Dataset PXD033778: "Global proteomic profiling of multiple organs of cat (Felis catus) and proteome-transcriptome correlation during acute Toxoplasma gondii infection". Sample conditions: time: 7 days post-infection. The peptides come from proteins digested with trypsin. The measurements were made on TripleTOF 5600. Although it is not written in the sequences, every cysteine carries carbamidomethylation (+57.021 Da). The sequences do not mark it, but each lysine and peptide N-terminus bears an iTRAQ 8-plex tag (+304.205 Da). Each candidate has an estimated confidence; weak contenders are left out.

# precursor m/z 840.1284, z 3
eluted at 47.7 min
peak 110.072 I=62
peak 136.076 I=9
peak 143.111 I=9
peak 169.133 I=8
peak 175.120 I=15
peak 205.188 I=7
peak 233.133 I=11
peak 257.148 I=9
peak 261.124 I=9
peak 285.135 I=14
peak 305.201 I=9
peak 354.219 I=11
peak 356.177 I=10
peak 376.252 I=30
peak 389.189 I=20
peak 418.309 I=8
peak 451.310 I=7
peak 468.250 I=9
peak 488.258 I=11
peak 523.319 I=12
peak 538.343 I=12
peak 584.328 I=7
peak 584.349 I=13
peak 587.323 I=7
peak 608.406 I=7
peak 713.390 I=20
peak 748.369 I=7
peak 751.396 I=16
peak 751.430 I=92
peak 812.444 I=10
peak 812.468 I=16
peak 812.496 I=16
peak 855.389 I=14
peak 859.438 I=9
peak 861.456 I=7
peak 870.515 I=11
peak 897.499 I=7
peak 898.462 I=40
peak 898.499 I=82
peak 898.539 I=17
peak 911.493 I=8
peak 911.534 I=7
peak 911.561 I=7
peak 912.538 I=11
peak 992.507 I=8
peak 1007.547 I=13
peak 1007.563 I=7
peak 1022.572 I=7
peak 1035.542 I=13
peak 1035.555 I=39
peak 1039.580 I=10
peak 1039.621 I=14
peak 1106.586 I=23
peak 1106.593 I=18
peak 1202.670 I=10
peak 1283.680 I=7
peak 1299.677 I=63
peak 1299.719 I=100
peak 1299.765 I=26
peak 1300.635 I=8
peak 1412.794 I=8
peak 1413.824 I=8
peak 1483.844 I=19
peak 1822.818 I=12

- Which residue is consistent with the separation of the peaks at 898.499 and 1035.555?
  A difference of 137.056 is observed; it matches histidine (H), residue mass 137.059.

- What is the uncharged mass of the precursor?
  2517.363 Da, calculated as (m/z − 1.00728) × 3.

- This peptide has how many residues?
  The peptide is 19 residues long.

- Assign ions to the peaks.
  175.12: y1
584.35: y5
713.39: y6
812.47: y7
911.53: y8
1039.58: y9
1202.67: y10
1299.72: y11
1412.79: y12
1483.84: y13
376.25: b1
523.32: b2
751.43: b4
898.50: b5
1035.56: b6
1106.59: b7
354.22: y3-NH3
468.25: y4-NH3
1022.57: y9-NH3
608.41: a3
1007.56: a6
261.12: internal-PY
285.14: internal-FH
587.32: internal-PYQVV
110.07: imm. H
136.08: imm. Y

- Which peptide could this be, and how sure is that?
  AFLDFHALPYQVVEVNPVR 0.99

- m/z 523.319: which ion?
  Peak at m/z 523.319, assigned b2: the first 2 residues (AF), charge 1+.

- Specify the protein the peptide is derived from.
  Prostaglandin E synthase 2 (PTGES2, A0ABI7YMH3), residues 141 to 159.